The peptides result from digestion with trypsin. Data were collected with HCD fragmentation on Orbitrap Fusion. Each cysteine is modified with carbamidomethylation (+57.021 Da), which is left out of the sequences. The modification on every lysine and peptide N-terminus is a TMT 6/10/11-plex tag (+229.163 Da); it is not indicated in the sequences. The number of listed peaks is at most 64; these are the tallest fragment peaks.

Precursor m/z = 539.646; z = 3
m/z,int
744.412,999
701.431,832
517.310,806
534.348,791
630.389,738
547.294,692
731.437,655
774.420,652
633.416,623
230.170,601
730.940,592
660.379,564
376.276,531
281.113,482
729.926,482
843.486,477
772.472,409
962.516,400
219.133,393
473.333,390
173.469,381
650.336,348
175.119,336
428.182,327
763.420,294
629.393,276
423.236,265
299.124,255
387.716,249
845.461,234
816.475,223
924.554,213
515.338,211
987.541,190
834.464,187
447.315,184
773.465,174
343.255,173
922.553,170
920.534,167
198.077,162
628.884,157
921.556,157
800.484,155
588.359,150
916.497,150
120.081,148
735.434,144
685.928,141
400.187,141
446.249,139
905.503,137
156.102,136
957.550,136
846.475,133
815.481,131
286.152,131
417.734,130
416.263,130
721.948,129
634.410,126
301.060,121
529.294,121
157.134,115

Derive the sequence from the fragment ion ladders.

The uncharged mass of the precursor at m/z 539.646 (3+) is 1615.916 Da.

The y-ion series, read from the C-terminus, with a start of 19.018 (water plus a proton):
y1 175.119: +156.101 = R
y3 416.263: +241.144 = perhaps L/I + Q (order unknown)
y4 517.310: +101.047 = T
y5 630.389: +113.079 = L/I
y6 701.431: +71.042 = A
y7 772.472: +71.041 = A
y9 957.550: +185.078 = perhaps A + N, or G + Q (order unknown)
From: last y ion; to: whole peptide (MH+); difference: 659.37 = a gap that this step does not resolve

b ions in order from the N-terminus, measured from a proton (1.007):
b2 446.249: +445.242 = perhaps D + T, or E + S, after taking off the terminal +229.16 (order unknown)
b3 547.294: +101.045 = T
b4 660.379: +113.085 = L/I
b5 774.420: +114.041 = N
b6 845.461: +71.041 = A
b7 916.497: +71.036 = A
b8 987.541: +71.044 = A

Result: [445.242]TLNAAALT[241.144]R, incomplete where a mass is shown. Any L could be I.

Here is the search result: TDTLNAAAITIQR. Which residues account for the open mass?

445.242: [TMT6plex]-TD, 445.238 by calculation
241.144: IQ, 241.143 by calculation
Peptide mass: 1615.910 Da (calculated).

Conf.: high
Matched peaks:
ion	m/z
y1	175.119
cleaved tag	230.170
y2-NH3	286.152
y3	416.263
b2	446.249
y4	517.310
b3	547.294
y5	630.389
b4	660.379
y6	701.431
y7	772.472
b5	774.420
b6	845.461
b7	916.497
y9	957.550
b8	987.541